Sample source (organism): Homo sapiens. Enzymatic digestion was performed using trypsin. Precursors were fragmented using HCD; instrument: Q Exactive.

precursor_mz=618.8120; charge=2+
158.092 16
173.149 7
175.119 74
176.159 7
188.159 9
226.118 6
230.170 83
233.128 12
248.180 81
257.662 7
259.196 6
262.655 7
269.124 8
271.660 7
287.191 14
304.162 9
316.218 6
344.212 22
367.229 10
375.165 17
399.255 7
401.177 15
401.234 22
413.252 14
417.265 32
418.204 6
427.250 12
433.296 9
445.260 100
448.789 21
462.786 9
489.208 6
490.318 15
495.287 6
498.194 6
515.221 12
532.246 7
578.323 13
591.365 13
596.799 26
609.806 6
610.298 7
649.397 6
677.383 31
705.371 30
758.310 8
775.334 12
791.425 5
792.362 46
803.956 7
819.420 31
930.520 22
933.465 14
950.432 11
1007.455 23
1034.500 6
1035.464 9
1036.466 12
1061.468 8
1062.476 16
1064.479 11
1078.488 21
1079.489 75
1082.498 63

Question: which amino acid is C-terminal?
R = arginine.

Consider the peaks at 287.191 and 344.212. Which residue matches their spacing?
The observed gap, 57.021, agrees with the residue mass of glycine (G), 57.021.

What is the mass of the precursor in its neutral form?
1235.609 Da [(m/z − 1.00728) × 2].

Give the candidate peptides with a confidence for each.
(+229.16)-GGTPYNNER
Confidence: near certain

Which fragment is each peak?
175.12	y1
304.16	y2
418.20	y3
532.25	y4
792.36	y6
950.43	y8
287.19	b1
344.21	b2
445.26	b3
705.37	b5
819.42	b6
933.47	b7
158.09	y1-NH3
401.18	y3-NH3
515.22	y4-NH3
775.33	y6-NH3
427.25	b3-H2O
259.20	a1
316.22	a2
417.27	a3
677.38	a5
791.43	a6
609.81	prec-H2O++
610.30	prec-NH3++
375.17	internal PYN
489.21	internal PYNN
230.17	tag ion

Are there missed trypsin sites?
Zero missed sites.

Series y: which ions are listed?
y1, y2, y3, y4, y6 and y8.